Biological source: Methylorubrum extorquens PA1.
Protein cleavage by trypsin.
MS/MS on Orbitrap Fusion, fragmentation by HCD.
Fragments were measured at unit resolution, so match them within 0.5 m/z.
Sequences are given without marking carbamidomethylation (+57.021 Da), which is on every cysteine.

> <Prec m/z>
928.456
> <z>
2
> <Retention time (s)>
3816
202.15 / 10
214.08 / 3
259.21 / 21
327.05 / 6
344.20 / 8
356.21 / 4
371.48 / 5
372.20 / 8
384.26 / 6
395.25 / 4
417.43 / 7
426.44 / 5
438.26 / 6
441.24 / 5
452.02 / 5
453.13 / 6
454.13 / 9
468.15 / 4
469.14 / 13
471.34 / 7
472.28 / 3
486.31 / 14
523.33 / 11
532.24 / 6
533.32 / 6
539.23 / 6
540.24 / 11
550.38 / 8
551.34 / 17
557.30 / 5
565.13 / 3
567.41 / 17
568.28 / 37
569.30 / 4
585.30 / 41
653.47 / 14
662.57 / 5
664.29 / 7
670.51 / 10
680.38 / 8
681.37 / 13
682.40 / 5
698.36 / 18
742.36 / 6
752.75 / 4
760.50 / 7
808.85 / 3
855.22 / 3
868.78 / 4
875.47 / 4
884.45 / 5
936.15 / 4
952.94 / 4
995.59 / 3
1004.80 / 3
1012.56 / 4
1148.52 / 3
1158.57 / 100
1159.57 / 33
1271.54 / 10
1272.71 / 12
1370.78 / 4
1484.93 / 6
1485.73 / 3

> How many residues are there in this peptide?
A total of 18 residues.

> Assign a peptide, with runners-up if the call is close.
NSGLNVIPADDLDDAAQK (confidence 0.99)

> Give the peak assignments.
b2+: 202.15
b3+: 259.21
a4+: 344.20
b4+: 372.20
y4+: 417.43
b5-NH3+: 469.14
b5+: 486.31
y5+: 532.24
a6+: 557.30
b6-H2O+: 567.41
b6-NH3+: 568.28
b6-NH3+ 13C: 569.30
b6+: 585.30
a7+: 670.51
b7-H2O+: 680.38
b7-NH3+: 681.37
b7-NH3+ 13C: 682.40
b7+: 698.36
y7-H2O+: 742.36
y7+: 760.50
y8+: 875.47
y11+: 1158.57
y11+ 13C: 1159.57
y12+: 1271.54
y13+: 1370.78